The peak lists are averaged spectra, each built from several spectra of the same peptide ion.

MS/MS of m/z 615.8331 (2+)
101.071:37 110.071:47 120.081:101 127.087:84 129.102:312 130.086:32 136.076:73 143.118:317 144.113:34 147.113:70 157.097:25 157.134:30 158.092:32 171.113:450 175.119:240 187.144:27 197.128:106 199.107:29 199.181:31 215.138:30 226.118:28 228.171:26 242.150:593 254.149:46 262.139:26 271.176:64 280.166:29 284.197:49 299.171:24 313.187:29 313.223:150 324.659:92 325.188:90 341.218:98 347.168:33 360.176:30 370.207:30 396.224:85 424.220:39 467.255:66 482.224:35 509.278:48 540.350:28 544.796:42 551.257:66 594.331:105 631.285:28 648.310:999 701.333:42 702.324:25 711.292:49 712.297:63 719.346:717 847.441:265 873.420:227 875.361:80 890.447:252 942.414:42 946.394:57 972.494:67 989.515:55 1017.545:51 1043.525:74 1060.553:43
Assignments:
648.31  y6
719.35  y7
242.15  b3
171.11  b2
143.12  a2
890.45  y8
175.12  y1
873.42  y8-NH3
313.22  a4
120.08  imm. F
341.22  b4
324.66  y6++
1043.53  y10-NH3
972.49  y9-NH3
551.26  y5
271.18  internal-VK[Carbamyl]
989.52  y9
1060.55  y10
701.33  y7-H2O
347.17  y3
158.09  y1-NH3
360.18  y7++
226.12  internal-APG
631.29  y6-NH3
702.32  y7-NH3
Putative peptide: VAAVK[Carbamyl]APGFGDR [99%]
Matched intensity: 67%
Backbone bonds with an ion: 8 of 11
Protein: Chaperonin GroEL (groEL, P0A6F5)
Position in protein: 273-284
Organism: Escherichia coli
Order taken from the database: V1-A2, G8-F9, G10-D11

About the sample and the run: The sample is from Escherichia coli. Fragmentation | HCD.